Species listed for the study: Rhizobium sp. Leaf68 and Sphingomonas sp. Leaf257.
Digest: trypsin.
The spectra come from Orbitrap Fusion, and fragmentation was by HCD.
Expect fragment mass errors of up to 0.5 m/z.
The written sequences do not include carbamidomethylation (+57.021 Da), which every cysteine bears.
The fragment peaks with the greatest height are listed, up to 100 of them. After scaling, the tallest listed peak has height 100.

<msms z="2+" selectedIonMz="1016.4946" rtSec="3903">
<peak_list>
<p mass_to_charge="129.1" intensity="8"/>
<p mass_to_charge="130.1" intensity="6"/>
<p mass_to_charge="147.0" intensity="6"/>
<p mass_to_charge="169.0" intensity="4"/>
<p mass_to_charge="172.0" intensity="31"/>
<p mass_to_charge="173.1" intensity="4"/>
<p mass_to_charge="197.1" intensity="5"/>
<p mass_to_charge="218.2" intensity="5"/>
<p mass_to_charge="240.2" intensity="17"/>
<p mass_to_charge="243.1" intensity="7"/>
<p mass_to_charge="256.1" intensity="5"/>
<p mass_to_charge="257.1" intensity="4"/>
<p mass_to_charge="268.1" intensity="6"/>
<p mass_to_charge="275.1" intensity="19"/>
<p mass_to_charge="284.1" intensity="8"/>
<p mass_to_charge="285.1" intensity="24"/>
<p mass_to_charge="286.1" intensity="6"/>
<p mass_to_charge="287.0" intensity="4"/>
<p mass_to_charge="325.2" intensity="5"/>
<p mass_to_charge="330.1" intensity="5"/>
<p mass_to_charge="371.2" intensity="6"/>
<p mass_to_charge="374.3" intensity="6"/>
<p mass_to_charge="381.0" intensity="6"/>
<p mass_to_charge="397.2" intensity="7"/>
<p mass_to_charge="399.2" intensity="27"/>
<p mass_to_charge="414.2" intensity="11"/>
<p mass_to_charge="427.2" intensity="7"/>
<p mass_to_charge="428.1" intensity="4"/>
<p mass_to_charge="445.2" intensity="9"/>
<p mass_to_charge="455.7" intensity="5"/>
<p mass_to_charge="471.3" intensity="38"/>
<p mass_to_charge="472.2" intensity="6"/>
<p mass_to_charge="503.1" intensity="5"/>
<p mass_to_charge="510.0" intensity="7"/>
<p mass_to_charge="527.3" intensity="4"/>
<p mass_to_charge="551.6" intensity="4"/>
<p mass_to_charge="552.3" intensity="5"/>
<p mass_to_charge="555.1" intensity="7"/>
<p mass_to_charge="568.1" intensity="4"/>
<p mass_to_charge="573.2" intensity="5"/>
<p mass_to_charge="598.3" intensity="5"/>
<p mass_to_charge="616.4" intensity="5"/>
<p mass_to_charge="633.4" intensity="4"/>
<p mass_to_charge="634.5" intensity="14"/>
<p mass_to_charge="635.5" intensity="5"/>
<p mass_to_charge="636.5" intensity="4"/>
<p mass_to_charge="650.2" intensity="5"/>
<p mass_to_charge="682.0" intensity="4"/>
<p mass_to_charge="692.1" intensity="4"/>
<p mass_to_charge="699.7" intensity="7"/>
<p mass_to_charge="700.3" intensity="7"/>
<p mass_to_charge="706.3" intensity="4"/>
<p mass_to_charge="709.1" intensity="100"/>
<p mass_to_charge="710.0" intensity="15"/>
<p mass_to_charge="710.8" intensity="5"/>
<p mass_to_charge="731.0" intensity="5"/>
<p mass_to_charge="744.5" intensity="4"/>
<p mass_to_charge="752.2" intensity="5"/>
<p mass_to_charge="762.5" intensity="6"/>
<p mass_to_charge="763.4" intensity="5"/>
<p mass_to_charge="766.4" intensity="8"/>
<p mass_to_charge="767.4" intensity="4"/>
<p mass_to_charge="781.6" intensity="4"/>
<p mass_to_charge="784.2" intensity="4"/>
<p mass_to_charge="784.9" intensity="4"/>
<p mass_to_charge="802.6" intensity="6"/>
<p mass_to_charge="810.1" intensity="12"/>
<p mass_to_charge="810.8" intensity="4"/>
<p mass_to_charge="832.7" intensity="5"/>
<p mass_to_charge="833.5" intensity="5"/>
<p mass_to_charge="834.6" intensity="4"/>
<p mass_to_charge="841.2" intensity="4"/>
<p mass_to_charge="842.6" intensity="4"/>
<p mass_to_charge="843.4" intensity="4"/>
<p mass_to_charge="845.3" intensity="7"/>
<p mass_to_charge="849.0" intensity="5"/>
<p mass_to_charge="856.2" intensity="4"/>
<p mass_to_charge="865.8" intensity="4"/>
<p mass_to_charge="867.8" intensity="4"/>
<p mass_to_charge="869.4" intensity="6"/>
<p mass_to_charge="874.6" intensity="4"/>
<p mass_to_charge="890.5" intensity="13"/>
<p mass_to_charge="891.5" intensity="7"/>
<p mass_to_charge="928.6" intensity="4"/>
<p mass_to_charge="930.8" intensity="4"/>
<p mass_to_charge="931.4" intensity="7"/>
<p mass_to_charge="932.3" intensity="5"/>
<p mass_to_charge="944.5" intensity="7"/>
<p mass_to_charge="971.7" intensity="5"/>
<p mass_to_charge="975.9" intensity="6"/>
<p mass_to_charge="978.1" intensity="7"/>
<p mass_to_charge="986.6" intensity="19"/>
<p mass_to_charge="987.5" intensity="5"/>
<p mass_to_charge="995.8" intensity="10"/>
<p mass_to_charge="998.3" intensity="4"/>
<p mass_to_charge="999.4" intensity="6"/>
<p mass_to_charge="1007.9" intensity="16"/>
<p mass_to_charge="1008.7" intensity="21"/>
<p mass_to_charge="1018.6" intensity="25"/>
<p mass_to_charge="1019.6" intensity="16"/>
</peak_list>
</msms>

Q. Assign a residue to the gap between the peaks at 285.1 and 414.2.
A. A residue mass of 129.0, that of glutamate (E), matches the observed gap of 129.1.

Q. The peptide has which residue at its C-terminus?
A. Lysine, K.

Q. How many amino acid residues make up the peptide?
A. Number of residues: 19.

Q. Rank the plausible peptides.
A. (carb)-QLESDPWDGAGAKYPVGAK
How sure: good, 90%

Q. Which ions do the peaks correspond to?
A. {"147.0": "y1 +K", "218.2": "y2 +A", "275.1": "y3 +G", "374.3": "y4 +V", "471.3": "y5 +P", "634.5": "y6 +Y", "762.5": "y7 +K", "890.5": "y9 +GA", "1018.6": "y11 +GA", "709.1": "y14^2 +PWD", "810.1": "y16^2 +SD", "172.0": "b1 +(carb)-Q", "285.1": "b2 +L", "414.2": "b3 +E", "129.1": "y1-H2O", "944.5": "y10-NH3", "268.1": "b2-NH3", "397.2": "b3-NH3", "598.3": "b5-H2O", "472.2": "y5 13C", "635.5": "y6 13C", "891.5": "y9 13C", "1019.6": "y11 13C"}

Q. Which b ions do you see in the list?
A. b1, b2 and b3.

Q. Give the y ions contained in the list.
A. y1, y2, y3, y4, y5, y6, y7, y9, y11, y14 and y16.

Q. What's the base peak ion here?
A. m/z 709.1: y14^2, the last 14 residues (PWDGAGAKYPVGAK), charge 2+.